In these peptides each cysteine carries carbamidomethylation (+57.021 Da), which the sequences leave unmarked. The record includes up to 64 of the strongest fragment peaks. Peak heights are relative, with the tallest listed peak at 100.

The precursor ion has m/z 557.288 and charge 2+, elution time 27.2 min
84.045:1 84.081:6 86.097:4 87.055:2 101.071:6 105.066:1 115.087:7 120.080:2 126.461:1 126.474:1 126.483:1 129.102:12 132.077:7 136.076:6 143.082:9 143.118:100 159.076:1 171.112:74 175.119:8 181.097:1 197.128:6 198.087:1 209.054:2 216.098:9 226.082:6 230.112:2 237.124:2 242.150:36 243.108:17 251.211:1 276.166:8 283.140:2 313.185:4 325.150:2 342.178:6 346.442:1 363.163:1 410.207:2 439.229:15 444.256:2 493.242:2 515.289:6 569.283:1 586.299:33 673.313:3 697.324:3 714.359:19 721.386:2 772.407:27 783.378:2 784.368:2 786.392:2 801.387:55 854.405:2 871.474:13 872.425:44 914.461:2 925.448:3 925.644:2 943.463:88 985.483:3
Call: AVAASQFYTR
Chance of being right: 99%
Could also be: -
Molecular formula: C50H76N14O15
Monoisotopic mass: 1112.5615 Da
Explained intensity: 78%
Backbone bonds with an ion: 8 of 9
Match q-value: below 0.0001
Source protein: non-specific serine/threonine protein kinase (SMACR_01810, A0A8S9A754)
Location: 255-264
Organism: Sordaria macrospora
Neutral mass: 1112.561 Da
Order not fixed by the main ion series: A1-V2
Labelled peaks: 84.045 -> immonium Q-NH3; 101.071 -> immonium Q; 115.087 -> int. AA-CO; 120.080 -> immonium F; 136.076 -> immonium Y; 143.082 -> int. AA; 143.118 -> a2; 159.076 -> int. AS; 171.112 -> b2; 175.119 -> y1; 198.087 -> int. SQ-H2O; 216.098 -> int. SQ; 230.112 -> int. AAS; 242.150 -> b3; 276.166 -> y2; 313.185 -> b4; 439.229 -> y3; 586.299 -> y4; 697.324 -> y5-NH3; 714.359 -> y5; 783.378 -> y6-H2O; 784.368 -> y6-NH3; 801.387 -> y6; 872.425 -> y7; 925.448 -> y8-H2O; 943.463 -> y8
Another precursor seems to contribute: NQVWAATAPR (2+, m/z 557.29): 243.108 -> b2; 342.178 -> b3; 444.256 -> y4; 772.407 -> y7; 871.474 -> y8

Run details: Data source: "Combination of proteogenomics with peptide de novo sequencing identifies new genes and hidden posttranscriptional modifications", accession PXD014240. organism=Sordaria macrospora. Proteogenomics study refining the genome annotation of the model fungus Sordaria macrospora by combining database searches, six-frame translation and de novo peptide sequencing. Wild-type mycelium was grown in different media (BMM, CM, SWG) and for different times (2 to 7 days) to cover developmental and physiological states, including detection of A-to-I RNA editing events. The digesting enzyme was trypsin.